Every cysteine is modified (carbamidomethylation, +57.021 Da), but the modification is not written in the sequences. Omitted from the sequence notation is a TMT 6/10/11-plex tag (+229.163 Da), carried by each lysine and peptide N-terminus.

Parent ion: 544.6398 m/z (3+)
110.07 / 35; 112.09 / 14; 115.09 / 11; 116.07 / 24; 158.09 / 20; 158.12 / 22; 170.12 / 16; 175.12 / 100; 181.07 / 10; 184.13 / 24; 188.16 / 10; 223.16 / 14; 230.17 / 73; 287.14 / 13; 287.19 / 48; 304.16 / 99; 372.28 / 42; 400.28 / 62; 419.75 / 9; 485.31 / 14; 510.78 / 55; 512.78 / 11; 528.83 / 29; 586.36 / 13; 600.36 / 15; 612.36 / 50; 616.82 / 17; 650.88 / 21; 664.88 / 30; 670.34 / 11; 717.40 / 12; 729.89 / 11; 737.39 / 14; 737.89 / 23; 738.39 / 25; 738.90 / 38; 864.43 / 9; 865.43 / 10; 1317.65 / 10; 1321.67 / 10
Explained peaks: 175.12 -> y1+ +R; 304.16 -> y2+ +E; 510.78 -> y6++; 616.82 -> y8++ +PD; 287.19 -> b1+ +G; 400.28 -> b2+ +L; 612.36 -> b4+ +PD; 485.31 -> b5++ +K; 528.83 -> b6++ +S; 600.36 -> b7++ +E[Methyl]; 664.88 -> b8++ +E; 158.09 -> y1-NH3+; 287.14 -> y2-NH3+; 372.28 -> a2+; 717.40 -> int(KSE[Methyl]E); 112.09 -> immonium R-NH3; 230.17 -> intact tag
Best match: GLPDKSE[Methyl]EER
Assignment confidence: 0.75
Other contenders: GLPDKSEE[Methyl]ER, 0.10
Too few site-determining ions to place the modification firmly.
Organism: Mus musculus; Neutral mass: 1630.898 Da

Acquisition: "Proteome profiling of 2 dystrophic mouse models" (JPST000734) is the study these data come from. This one is from Mus musculus. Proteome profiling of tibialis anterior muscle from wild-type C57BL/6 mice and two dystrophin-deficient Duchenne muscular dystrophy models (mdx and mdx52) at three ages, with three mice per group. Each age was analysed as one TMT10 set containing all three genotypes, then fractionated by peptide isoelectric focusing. The sample: strain: C57BL/6 background; material: tibialis anterior muscle; health: mixed: healthy and Duchenne muscular dystrophy models; time: 16 weeks of age; multiplexed genotypes: wild type, mdx, mdx52 (3 mice each); fraction: IEF fraction 63. The proteins underwent trypsin digestion. For these measurements the instrument was Q Exactive and fragmentation was done by HCD.